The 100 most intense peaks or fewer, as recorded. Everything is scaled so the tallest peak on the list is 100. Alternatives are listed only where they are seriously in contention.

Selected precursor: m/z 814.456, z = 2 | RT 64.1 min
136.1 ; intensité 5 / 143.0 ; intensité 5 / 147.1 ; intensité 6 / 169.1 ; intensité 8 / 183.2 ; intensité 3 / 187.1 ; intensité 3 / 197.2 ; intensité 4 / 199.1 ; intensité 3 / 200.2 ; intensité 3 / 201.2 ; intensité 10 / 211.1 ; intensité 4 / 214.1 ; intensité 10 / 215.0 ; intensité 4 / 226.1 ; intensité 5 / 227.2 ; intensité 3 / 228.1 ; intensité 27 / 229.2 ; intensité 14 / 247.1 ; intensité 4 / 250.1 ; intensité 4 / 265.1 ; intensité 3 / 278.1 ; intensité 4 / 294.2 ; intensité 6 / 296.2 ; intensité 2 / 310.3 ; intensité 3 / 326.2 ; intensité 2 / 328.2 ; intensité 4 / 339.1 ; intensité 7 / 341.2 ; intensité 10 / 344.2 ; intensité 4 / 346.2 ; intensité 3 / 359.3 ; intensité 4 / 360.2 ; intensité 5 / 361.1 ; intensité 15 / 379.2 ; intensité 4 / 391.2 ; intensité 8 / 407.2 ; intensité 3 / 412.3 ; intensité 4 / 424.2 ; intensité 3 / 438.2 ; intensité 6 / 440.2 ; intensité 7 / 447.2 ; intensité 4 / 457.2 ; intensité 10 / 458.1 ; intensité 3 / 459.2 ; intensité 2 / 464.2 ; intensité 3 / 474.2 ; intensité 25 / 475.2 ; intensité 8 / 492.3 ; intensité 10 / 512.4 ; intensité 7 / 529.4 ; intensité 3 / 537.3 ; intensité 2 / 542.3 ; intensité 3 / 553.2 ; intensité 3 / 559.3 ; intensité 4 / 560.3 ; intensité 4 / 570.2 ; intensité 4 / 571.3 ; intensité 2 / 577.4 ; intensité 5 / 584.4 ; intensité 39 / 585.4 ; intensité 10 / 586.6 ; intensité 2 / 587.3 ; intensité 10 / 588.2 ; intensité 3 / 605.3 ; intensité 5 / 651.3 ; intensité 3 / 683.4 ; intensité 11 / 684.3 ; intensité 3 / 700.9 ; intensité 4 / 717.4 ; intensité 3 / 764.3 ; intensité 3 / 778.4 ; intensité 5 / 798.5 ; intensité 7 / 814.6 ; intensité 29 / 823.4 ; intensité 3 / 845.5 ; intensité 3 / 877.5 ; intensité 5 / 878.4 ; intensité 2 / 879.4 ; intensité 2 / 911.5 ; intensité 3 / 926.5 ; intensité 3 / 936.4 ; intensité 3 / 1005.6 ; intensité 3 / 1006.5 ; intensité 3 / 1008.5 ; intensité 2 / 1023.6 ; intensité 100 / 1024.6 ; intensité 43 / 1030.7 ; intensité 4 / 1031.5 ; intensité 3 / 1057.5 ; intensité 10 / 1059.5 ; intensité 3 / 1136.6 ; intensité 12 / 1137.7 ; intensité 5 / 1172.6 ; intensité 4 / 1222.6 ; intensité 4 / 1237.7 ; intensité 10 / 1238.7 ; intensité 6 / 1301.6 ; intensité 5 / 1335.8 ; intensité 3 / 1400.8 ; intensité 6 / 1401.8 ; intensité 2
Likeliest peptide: LNYTLPQDVPQLVK
ID confidence: 99%
Could also be: none in contention
Theoretical neutral mass: 1626.8981 Da
Explained intensity: 53%
Cleavages seen: 10 of 13
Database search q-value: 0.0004
From protein: Nebulin-related-anchoring protein (NRAP, Q86VF7)
Protein positions: 521-534
Organism: Homo sapiens
Neutral mass: 1626.897 Da
Residues whose order the peaks leave open: L1-N2, P10-Q11, L12-V13
Peak labels: 147.1 = y1, 359.3 = y3, 584.4 = y5, 683.4 = y6, 798.5 = y7, 926.5 = y8, 1023.6 = y9, 1136.6 = y10, 1237.7 = y11, 1400.8 = y12, 228.1 = b2, 391.2 = b3, 492.3 = b4, 605.3 = b5, 341.2 = y3-H2O, 1005.6 = y9-H2O, 1006.5 = y9-NH3, 211.1 = b2-NH3, 474.2 = b4-H2O, 587.3 = b5-H2O, 200.2 = a2, 577.4 = a5, 136.1 = imm(Y), 585.4 = y5 isotope, 1024.6 = y9 isotope, 1137.7 = y10 isotope, 1238.7 = y11 isotope, 1401.8 = y12 isotope

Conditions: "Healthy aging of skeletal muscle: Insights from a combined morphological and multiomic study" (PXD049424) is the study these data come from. Origin (species): Homo sapiens. Sample conditions: material: skeletal muscle biopsy; clinical group: healthy (no neuromuscular disorder); extract: whole tissue protein lysate, tryptic digest. Protease: trypsin. The spectra come from Orbitrap Fusion Lumos, and fragmentation was by HCD. MS2 resolution: low (0.5 m/z tolerance).